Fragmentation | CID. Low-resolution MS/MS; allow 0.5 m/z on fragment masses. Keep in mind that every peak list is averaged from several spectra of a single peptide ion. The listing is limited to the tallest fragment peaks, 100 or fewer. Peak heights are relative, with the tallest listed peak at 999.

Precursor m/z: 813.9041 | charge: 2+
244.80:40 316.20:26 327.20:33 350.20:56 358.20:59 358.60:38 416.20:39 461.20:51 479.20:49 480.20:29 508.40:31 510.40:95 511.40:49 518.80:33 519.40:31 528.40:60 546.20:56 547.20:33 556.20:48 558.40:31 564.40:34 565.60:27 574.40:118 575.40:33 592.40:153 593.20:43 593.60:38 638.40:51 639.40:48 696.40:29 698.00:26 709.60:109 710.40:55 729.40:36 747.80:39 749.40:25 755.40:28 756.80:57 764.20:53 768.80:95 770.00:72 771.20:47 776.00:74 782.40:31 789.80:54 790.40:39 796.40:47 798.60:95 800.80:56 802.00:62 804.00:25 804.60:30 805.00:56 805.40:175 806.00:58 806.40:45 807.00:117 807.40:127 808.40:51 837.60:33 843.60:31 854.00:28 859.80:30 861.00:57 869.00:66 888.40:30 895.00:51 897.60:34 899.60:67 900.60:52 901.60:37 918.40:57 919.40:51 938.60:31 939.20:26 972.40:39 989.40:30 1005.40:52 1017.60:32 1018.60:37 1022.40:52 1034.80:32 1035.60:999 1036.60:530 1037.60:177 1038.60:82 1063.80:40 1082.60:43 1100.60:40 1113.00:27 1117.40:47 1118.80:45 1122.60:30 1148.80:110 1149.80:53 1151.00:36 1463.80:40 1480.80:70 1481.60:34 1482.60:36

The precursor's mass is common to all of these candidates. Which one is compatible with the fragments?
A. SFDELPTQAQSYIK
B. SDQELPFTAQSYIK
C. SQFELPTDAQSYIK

A fits best. Matched b and y ions stand at 19 for A, 9 for B and 10 for C.

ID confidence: 99%
Peak assignments: 350.20 b3, 461.20 b4-H2O, 479.20 b4, 510.40 y4, 564.40 a5, 574.40 b5-H2O, 575.40 b5-H2O M+1, 592.40 b5, 638.40 y5, 709.60 y6, 710.40 y6 M+1, 790.40 b7, 837.60 y7, 938.60 y8, 1017.60 y9-H2O, 1018.60 y9-NH3, 1035.60 y9, 1036.60 y9 M+1, 1100.60 b10-NH3, 1148.80 y10, 1149.80 y10 M+1, 1463.80 b13-NH3, 1480.80 b13